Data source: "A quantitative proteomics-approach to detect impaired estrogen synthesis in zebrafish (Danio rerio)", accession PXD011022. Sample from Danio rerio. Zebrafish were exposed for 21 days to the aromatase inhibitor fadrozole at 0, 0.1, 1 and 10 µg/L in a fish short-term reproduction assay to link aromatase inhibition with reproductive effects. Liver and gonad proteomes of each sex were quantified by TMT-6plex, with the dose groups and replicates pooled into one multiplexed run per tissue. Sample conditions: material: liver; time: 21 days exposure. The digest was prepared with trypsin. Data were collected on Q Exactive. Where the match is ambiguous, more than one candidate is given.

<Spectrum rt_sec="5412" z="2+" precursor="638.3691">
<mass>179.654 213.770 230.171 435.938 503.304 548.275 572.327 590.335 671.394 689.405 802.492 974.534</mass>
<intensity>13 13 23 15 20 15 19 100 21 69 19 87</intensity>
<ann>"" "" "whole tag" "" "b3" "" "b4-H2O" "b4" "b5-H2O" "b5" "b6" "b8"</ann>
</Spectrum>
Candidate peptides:
#1 [TMT6plex]-SSVSVIGDILG: good
#2 [TMT6plex]-SSVSVLGDILG: speculative
Chemical formula: C53[13C]4H99N12[15N]O19; Observed mass: 1274.724 Da; Order taken from the database: S1-V3, G7-D8, I9-G11